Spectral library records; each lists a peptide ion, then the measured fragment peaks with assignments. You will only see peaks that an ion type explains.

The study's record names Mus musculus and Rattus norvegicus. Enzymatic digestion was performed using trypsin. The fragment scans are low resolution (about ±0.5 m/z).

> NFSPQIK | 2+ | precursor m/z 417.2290
  120.07 = 2 Imm-F
  130.03 = 3 y1-NH3
  147.13 = 2 y1
  234.09 = 44 a2
  245.10 = 6 b2-NH3
  260.20 = 2 y2
  262.10 = 32 b2
  331.20 = 5 b3-H2O
  349.19 = 5 b3
  360.22 = 7 y6 2+
  485.35 = 37 y4
  554.35 = 9 y5-H2O
  572.38 = 100 y5
  573.34 = 2 y5 iso1
  719.44 = 3 y6
Estimated confidence: 0.99

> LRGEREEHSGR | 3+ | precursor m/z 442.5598
  175.08 = 14 y1
  306.69 = 17 b5 2+
  319.04 = 43 y3
  357.82 = 15 y6 2+
  371.17 = 46 b6 2+
  456.28 = 72 y4 or b4
  528.93 = 60 y9 2+
  576.49 = 100 b10 2+
  585.41 = 84 y5
  714.44 = 26 y6
Estimated confidence: 0.95